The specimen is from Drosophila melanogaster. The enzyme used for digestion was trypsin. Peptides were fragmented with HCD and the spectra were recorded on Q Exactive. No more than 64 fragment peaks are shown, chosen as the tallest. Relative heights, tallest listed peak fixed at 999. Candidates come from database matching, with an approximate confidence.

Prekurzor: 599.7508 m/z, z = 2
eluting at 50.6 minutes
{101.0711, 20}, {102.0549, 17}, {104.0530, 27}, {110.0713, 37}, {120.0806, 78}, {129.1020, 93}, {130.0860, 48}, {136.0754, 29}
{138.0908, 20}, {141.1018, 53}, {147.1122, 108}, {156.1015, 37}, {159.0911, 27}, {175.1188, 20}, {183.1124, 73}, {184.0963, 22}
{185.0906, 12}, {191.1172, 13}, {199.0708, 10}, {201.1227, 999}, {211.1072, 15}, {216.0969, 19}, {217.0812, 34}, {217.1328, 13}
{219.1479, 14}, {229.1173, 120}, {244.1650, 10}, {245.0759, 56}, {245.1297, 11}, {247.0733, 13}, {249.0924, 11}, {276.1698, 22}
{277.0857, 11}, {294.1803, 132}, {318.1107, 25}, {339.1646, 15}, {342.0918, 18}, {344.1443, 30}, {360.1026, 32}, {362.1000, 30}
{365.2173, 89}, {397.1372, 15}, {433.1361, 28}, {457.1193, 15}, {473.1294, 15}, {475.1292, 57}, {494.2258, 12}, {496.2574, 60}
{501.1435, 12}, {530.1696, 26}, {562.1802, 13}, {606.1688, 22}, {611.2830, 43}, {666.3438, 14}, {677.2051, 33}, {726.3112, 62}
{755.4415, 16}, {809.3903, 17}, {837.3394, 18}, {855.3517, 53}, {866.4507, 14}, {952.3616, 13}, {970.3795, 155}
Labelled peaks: 147.11 is y_1, 294.18 is y_2, 365.22 is y_3, 496.26 is y_4, 611.28 is y_5, 726.31 is y_6, 855.35 is y_7, 970.38 is y_8, 229.12 is b_2, 344.14 is b_3, 129.10 is y_1-H2O, 130.09 is y_1-NH3, 276.17 is y_2-H2O, 837.34 is y_7-H2O, 952.36 is y_8-H2O, 211.11 is b_2-H2O, 201.12 is a_2, 217.08 is internal-DE-CO, 245.08 is internal-DE, 247.07 is internal-DM, 318.11 is internal-DMA, 342.09 is internal-DED-H2O, 360.10 is internal-DED, 362.10 is internal-DDM, 433.14 is internal-DDMA, 475.13 is internal-DEDD, 102.05 is imm(E), 104.05 is imm(M), 120.08 is imm(F)
Candidates, best first:
  DLDEDDMAFK: 99%
Molecular formula: C50H75N11O21S
Precursor mass error: +0.9 ppm
Bond coverage: 8 of 9
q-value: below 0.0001
Measured neutral mass: 1197.487 Da
Order not shown by the fragments: D1-L2